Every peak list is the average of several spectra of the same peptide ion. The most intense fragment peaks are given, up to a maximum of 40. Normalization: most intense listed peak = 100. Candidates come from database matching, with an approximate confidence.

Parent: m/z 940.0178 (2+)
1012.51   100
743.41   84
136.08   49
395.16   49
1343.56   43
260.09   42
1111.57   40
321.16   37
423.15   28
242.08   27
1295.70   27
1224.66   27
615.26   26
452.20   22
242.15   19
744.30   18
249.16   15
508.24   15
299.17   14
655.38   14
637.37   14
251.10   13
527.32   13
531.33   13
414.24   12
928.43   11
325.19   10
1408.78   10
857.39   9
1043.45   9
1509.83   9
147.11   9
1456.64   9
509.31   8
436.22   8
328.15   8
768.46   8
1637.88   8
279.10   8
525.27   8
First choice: LQGATLAIVPGDPDRVEK (very strong)
Modifications: none; Calculated monoisotopic mass: 1878.0211 Da; Bonds covered: 11 of 17; Species: Escherichia coli
Identified fragments:
  147.11 y1
  531.33 y4
  743.41 y6
  1012.51 y9
  1111.57 y10
  1224.66 y11
  1295.70 y12
  1408.78 y13
  1509.83 y14
  1637.88 y16
  242.15 b2
  299.17 b3
  655.38 b7
  768.46 b8
  637.37 b7-H2O

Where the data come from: The sample was prepared from Escherichia coli. Fragmentation was done with HCD.